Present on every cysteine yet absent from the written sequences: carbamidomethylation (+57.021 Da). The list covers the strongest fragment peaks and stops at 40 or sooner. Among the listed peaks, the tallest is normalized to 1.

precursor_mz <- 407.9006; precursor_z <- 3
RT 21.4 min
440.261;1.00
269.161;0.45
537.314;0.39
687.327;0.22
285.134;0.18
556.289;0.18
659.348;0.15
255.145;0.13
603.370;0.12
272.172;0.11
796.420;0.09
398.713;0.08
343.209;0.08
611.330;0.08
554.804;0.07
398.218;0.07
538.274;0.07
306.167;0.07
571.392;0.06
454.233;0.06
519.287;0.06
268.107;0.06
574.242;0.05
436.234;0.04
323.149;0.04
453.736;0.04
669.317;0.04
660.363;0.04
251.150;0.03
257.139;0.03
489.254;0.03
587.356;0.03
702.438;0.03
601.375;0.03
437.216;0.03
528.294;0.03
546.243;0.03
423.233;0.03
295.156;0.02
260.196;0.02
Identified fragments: 796.420 is y6, 398.713 is y6++, 554.804 is y9++, 454.233 is y7-NH3++, 519.287 is y8++, 489.254 is y3
Ranked matches:
1) LALQHGLWQR	90%
Precursor mass error: +1.8 ppm | Matched intensity: 9% | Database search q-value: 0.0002 | Order not fixed by the main ion series: L3-Q4, H5-L7, W8-R10
Probably mixed in: FHLTGMPPAPR [z=3] - 272.172 is y2, 285.134 is b2, 343.209 is y3, 398.218 is b3, 440.261 is y4, 537.314 is y5, 556.289 is b5, 687.327 is b6

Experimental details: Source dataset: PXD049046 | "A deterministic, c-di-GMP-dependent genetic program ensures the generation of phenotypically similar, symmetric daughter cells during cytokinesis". Organism(s): Myxococcus xanthus. Sample details: material: cells; treatment: biotin 100 µM and cephalexin 35 µg/ml; time: 4 h; medium: 1% CTT liquid medium; extract: streptavidin enrichment of biotinylated proteins, on-bead tryptic digest. Peptides were produced with trypsin as the protease. Fragmentation: HCD; instrument: Orbitrap Exploris 480.